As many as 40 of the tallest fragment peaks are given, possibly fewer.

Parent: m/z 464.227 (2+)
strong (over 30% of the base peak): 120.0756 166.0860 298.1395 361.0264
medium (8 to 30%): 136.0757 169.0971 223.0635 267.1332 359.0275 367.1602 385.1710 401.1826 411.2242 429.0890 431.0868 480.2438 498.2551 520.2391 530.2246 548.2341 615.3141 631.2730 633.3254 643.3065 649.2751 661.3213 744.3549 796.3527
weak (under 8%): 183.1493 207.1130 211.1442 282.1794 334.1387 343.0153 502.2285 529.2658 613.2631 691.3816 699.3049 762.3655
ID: IPAESYTF
How sure: 0.99
Lower-ranked matches: nothing close
Theoretical neutral mass: 926.4385 Da
From protein: 26S proteasome non-ATPase regulatory subunit 8 (PSMD8, P48556)
Fragment ions:
166.0860	y1
298.1395	int. PAE
796.3527	y7-H2O
633.3254	a6
548.2341	int. PAESY
136.0757	imm(Y)
385.1710	int. PAES
267.1332	y2
744.3549	b7-H2O
498.2551	b5
661.3213	b6
480.2438	b5-H2O
411.2242	b4
643.3065	b6-H2O
211.1442	b2
762.3655	b7
282.1794	b3
183.1493	a2
699.3049	y6-H2O

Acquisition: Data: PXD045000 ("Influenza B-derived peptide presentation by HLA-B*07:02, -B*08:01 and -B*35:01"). Sample source (organism): Homo sapiens. Sample details: strain: C1R.B*35:01; material: B-lymphoblastoid cells; genotype: transfected with HLA-B*35:01; treatment: uninfected; extract: HLA class I peptides immunopurified with W6/32 antibody; fraction: pool 8. Enzyme: none (no digestion step). Instrument of acquisition: Q Exactive.